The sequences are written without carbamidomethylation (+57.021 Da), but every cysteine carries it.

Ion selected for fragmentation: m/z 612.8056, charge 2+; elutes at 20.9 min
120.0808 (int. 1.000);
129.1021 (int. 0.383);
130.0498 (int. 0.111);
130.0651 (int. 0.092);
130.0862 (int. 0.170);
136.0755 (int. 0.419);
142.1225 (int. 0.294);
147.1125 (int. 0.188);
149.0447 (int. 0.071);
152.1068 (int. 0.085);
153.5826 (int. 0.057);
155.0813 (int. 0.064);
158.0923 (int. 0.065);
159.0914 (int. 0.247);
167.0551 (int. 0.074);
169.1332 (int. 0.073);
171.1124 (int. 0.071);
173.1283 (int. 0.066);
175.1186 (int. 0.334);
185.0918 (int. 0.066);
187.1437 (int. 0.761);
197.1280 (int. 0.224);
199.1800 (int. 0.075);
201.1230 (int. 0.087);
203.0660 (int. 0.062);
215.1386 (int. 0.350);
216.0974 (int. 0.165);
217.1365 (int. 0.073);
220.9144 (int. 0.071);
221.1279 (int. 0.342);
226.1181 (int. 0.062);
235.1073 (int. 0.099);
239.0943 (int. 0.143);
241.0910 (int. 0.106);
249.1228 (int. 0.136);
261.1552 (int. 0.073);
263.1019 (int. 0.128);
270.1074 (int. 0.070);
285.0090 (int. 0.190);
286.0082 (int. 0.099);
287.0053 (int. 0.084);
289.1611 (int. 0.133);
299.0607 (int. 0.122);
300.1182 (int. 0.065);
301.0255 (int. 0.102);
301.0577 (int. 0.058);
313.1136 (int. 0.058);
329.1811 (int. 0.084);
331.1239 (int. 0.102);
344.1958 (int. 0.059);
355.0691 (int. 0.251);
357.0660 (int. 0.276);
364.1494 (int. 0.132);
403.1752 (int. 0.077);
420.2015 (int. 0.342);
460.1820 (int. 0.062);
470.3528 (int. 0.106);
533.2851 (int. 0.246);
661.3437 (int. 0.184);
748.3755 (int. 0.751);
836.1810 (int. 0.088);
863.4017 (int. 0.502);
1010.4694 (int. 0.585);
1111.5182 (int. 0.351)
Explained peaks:
175.1186  y1
289.1611  y3
420.2015  y4
533.2851  y5
661.3437  y6
748.3755  y7
863.4017  y8
1010.4694  y9
1111.5182  y10
215.1386  b2
158.0923  y1-NH3
403.1752  y4-NH3
197.1280  b2-H2O
344.1958  b3-H2O
187.1437  a2
203.0660  internal DS
216.0974  internal SQ
221.1279  internal TF-CO
235.1073  internal FD-CO
249.1228  internal TF
263.1019  internal FD
313.1136  internal DSQ-H2O
329.1811  internal SQI
331.1239  internal DSQ
364.1494  internal TFD
120.0808  F immonium
Peptide: ITFDSQIMGGR
Assignment confidence: almost certain
Modified residues: none
Calculated mass: 1223.5969 Da
Cleavages seen: 9 of 10
Species: Kuenenia stuttgartiensis
Order taken from the database: none

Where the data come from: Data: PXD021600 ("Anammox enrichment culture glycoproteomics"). Organisms in this study: Candidatus Kuenenia stuttgartensis and Candidatus Brocadia sapporoensis. Recorded for this sample: material: enrichment culture biomass. The digest was prepared with trypsin. Precursors were fragmented using HCD; instrument: Q Exactive.